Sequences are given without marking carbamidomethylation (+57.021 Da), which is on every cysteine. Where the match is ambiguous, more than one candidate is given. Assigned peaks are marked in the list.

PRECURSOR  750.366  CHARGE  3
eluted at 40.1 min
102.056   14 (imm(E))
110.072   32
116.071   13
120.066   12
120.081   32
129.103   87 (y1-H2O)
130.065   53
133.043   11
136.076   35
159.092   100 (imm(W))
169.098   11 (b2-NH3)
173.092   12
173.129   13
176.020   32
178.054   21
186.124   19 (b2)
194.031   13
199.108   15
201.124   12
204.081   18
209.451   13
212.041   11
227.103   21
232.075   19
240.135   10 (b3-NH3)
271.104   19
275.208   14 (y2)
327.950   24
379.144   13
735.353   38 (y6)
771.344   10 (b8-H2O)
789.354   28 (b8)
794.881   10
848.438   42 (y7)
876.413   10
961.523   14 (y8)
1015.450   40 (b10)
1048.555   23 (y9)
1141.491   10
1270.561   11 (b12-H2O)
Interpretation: KGAWGDSSPEWSILSEDEKK - 0.90
Modifications: none; Explained intensity: 49%; Bond coverage: 8 of 19; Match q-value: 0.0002; Observed mass: 2248.076 Da; Residues the ladder does not order: K1-G2, A3-S8, P9-E10, S15-E18

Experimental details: The sample under study is from Macrostomum lignano. The sample: strain: DV1; material: tail tissue; extract: deglycosylated. Digestion was done with Lys-N. Instrument = Q Exactive; fragmentation = HCD.